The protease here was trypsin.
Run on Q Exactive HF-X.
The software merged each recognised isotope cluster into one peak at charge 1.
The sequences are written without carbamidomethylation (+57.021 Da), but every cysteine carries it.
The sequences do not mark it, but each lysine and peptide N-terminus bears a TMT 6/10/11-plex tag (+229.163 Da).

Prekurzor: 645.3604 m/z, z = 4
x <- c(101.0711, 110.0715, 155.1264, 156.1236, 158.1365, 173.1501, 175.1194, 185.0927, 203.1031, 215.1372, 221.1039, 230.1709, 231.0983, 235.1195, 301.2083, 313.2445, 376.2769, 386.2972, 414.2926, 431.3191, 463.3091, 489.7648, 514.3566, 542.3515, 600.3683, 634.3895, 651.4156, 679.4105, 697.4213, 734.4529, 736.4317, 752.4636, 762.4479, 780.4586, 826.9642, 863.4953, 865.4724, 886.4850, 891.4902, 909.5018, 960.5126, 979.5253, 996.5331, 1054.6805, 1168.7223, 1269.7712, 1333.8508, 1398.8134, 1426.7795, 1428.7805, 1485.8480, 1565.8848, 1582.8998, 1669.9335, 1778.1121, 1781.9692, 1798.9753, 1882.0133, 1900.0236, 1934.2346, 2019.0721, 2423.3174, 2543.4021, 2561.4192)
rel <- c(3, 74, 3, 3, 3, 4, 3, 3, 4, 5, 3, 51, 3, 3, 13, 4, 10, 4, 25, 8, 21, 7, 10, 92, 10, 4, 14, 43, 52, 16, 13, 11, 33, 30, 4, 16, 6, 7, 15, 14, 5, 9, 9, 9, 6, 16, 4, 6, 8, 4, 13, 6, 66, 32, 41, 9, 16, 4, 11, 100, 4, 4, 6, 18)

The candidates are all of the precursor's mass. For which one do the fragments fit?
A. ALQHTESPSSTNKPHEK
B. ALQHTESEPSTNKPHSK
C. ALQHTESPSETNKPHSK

Answer: C

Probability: 99%
Peak identities:
m/z 376.28: y1+
m/z 463.31: y2+
m/z 600.37: y3+
m/z 697.42: y4+
m/z 1054.68: y5+
m/z 1168.72: y6+
m/z 1269.77: y7+
m/z 1398.81: y8+
m/z 1485.85: y9+
m/z 1582.90: y10+
m/z 1669.93: y11+
m/z 1798.98: y12+
m/z 1900.02: y13+
m/z 301.21: b1+
m/z 414.29: b2+
m/z 542.35: b3+
m/z 679.41: b4+
m/z 780.46: b5+
m/z 909.50: b6+
m/z 996.53: b7+
m/z 1882.01: b13+
m/z 1565.88: y10-NH3+
m/z 826.96: y11-NH3++
m/z 2019.07: y14-H2O+
m/z 762.45: b5-H2O+
m/z 891.49: b6-H2O+
m/z 489.76: b7-H2O++
m/z 386.30: a2+
m/z 514.36: a3+
m/z 651.42: a4+
m/z 752.46: a5+
m/z 185.09: int SP
m/z 203.10: int TE-CO
m/z 231.10: int TE
m/z 235.12: int PH
m/z 886.49: int PSETNK
m/z 101.07: Q immonium
m/z 110.07: H immonium
m/z 230.17: tag ion